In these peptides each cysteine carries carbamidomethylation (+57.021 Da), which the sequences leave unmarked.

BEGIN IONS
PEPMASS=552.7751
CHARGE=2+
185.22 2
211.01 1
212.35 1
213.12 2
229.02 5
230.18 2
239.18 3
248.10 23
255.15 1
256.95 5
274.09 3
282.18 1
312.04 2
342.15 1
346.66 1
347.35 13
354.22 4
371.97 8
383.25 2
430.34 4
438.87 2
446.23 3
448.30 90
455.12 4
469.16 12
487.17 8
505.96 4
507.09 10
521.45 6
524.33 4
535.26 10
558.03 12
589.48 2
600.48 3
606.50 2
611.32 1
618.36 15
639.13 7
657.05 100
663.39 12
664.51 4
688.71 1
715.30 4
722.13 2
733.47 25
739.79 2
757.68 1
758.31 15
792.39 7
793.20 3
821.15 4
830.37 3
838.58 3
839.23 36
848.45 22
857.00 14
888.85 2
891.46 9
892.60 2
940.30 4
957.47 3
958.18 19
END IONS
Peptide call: (fo)-DLDDAVTVTK (90%)
Modified residues: formylation on the N-terminus; Explained intensity: 77%; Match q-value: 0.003; Source protein: Ribonuclease R (rnr, O32231); Position in protein: 266-275; Protein's organism: Bacillus subtilis; Residues the ladder does not order: D1-L2
Matched peaks: 248.10 y2 | 347.35 y3 | 448.30 y4 | 274.09 y5^2 | 618.36 y6 | 733.47 y7 | 848.45 y8 | 256.95 b2 | 371.97 b3 | 487.17 b4 | 558.03 b5 | 657.05 b6 | 758.31 b7 | 958.18 b9 | 430.34 y4-18 | 600.48 y6-18 | 715.30 y7-18 | 830.37 y8-18 | 239.18 b2-18 | 354.22 b3-18 | 469.16 b4-18 | 639.13 b6-18 | 839.23 b8-18 | 940.30 b9-18 | 229.02 a2

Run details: Origin (species): Bacillus subtilis subsp. subtilis str. 168. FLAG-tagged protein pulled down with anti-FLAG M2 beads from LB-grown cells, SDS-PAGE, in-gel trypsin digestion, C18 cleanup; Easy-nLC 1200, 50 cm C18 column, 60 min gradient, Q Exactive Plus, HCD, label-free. Proteins were subjected to digestion with trypsin. Spectra were acquired on Q Exactive Plus. Fragment masses are of low resolution, good to about 0.5 m/z.